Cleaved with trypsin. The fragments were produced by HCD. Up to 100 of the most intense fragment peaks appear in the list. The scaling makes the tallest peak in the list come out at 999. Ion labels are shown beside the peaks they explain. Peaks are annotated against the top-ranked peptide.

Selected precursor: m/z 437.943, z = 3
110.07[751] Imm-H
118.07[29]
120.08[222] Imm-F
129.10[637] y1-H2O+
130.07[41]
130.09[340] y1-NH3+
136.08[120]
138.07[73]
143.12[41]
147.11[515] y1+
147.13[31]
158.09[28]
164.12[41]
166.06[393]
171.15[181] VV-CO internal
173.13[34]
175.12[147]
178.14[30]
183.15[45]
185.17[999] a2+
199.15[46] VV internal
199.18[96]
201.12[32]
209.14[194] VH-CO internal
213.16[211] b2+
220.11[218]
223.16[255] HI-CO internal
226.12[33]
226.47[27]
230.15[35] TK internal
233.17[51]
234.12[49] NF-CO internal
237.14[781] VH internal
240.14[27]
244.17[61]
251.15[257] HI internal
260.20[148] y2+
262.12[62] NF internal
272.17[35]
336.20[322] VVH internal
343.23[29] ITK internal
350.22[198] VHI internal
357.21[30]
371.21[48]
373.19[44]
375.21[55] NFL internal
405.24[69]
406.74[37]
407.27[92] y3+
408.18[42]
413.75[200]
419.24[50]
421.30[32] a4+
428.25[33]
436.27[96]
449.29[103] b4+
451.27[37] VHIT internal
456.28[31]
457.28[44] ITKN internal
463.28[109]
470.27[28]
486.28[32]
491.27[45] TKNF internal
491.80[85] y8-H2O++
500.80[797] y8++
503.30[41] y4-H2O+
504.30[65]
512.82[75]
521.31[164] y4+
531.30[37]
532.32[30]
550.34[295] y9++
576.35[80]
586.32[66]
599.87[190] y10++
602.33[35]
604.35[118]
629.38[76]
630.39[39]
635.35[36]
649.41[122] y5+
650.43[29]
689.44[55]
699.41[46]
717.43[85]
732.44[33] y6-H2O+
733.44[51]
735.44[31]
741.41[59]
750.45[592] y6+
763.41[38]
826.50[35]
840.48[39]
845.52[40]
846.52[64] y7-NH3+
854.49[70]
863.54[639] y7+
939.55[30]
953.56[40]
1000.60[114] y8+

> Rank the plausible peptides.
#1 LVVHITKNFLK - 99%

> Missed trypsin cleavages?
Cleavage did not occur after K7; the total is 1.

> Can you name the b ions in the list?
b2 and b4.